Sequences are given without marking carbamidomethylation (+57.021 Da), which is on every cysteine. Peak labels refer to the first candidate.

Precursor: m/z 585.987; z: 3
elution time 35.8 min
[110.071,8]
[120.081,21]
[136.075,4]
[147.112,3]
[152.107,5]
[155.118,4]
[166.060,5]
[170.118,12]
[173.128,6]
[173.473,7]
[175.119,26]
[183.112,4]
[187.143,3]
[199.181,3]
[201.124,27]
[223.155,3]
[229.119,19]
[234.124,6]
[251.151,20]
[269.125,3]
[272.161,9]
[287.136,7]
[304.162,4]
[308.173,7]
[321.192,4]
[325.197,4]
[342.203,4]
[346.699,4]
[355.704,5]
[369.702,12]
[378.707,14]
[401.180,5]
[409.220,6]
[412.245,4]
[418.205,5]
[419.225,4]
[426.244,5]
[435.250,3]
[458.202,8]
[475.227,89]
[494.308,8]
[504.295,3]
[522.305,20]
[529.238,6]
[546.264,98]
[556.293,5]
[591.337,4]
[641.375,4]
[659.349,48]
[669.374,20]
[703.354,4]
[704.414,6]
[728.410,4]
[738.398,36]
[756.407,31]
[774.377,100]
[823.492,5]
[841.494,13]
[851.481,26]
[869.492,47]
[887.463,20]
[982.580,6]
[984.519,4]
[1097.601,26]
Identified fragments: 175.119 -> y1+ | 304.162 -> y2+ | 418.205 -> y3+ | 475.227 -> y4+ | 546.264 -> y5+ | 659.349 -> y6+ | 774.377 -> y7+ | 887.463 -> y8+ | 251.151 -> b2+ | 308.173 -> b3+ | 522.305 -> b4+ | 669.374 -> b5+ | 756.407 -> b6+ | 378.707 -> b6++ | 869.492 -> b7+ | 435.250 -> b7++ | 982.580 -> b8+ | 1097.601 -> b9+ | 287.136 -> y2-NH3+ | 401.180 -> y3-NH3+ | 458.202 -> y4-NH3+ | 529.238 -> y5-NH3+ | 504.295 -> b4-H2O+ | 738.398 -> b6-H2O+ | 369.702 -> b6-H2O++ | 851.481 -> b7-H2O+ | 426.244 -> b7-H2O++ | 223.155 -> a2+ | 494.308 -> a4+ | 641.375 -> a5+ | 728.410 -> a6+ | 841.494 -> a7+ | 173.128 -> internal-SL-CO | 183.112 -> internal-SL-H2O | 201.124 -> internal-SL | 229.119 -> internal-ID | 272.161 -> internal-GK(+86.04) | 342.203 -> internal-LID | 409.220 -> internal-HGK(+86.04) | 556.293 -> internal-HGK(+86.04)F | 110.071 -> imm. H | 120.081 -> imm. F
Best candidate: LHGK(+86.04)FSLIDLAGNER
Estimated confidence: 90%
Formula: C78H126N22O24 | Calculated mass: 1754.9315 Da | Backbone bonds with an ion: 13 of 14 | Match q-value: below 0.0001 | Neutral mass: 1754.939 Da | Order not shown by the fragments: L1-H2

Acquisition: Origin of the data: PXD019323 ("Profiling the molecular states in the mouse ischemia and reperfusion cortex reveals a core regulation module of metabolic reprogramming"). The sample was obtained from Mus musculus. Proteins were proteolysed with trypsin. Instrument: Q Exactive Plus (fragmentation by HCD).